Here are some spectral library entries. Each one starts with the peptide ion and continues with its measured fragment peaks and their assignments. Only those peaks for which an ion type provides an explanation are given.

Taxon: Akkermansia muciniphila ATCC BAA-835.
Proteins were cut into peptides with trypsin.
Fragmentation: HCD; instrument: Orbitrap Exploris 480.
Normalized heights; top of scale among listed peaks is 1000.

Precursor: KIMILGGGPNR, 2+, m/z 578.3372
101.107  59 (a1)
175.119  102 (y1)
214.191  42 (a2)
217.137  53 (internal IM-28)
224.176  35 (b2-18)
225.159  33 (b2-17)
242.186  72 (b2)
245.132  56 (internal IM)
345.232  31 (a3)
355.218  48 (b3-18)
356.204  26 (b3-17)
358.217  34 (internal IMI)
369.189  19 (y3-17)
373.227  77 (b3)
386.216  17 (y3)
443.237  28 (y4)
458.316  96 (a4)
469.288  19 (b4-17)
486.311  83 (b4)
500.258  83 (y5)
540.250  34 (y6-17)
557.279  575 (y6)
569.821  58 (precursor-17^2+)
571.399  66 (a5)
599.395  63 (b5)
653.340  21 (y7-17)
670.361  729 (y7)
783.445  452 (y8)
914.488  1000 (y9)
1027.571  304 (y10)
Confidence in the match: 0.99